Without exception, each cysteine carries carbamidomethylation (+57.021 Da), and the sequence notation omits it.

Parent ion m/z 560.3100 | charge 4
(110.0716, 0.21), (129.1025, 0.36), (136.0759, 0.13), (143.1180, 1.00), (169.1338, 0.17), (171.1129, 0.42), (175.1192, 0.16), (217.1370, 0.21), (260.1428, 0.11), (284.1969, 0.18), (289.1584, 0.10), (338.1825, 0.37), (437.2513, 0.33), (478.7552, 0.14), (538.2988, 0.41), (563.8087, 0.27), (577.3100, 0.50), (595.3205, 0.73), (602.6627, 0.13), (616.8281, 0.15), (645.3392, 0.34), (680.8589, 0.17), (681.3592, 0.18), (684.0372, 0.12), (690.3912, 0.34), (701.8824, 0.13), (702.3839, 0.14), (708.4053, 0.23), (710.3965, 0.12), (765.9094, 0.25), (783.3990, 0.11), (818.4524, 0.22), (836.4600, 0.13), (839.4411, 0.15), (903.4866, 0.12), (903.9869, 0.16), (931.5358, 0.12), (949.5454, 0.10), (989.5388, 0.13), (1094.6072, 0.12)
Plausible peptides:
  AVLMKIDAFHYIQLGTVYR | 0.99
Modified residues: none
Chemical formula: C105H164N26O26S
Calculated monoisotopic mass: 2237.2031 Da
Precursor mass error: +3.5 ppm
Matched intensity: 82%
Protein's organism: Homo sapiens
Measured neutral mass: 2237.211 Da
Stretches of unproven order: A1-V2, M4-H10
Fragment ions: immonium H = 110.0716 | immonium Y = 136.0759 | a2 = 143.1180 | b2 = 171.1129 | y1 = 175.1192 | internal-MK = 260.1428 | b3 = 284.1969 | y5-H2O^2+ = 289.1584 | y2 = 338.1825 | y3 = 437.2513 | y4 = 538.2988 | b10^2+ = 563.8087 | y5-H2O = 577.3100 | y5 = 595.3205 | y10-NH3^2+ = 616.8281 | b11^2+ = 645.3392 | y6-H2O = 690.3912 | b12^2+ = 701.8824 | b12^2+ 13C = 702.3839 | y6 = 708.4053 | b13^2+ = 765.9094 | y13-NH3^2+ = 783.3990 | y7-H2O = 818.4524 | y7 = 836.4600 | y14-H2O^2+ = 839.4411 | y15-H2O^2+ = 903.4866 | y15-NH3^2+ = 903.9869 | y8-H2O = 931.5358 | y8 = 949.5454 | y9-H2O = 1094.6072

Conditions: The biological material was derived from Homo sapiens. The proteins underwent trypsin digestion. Fragmentation mode: HCD.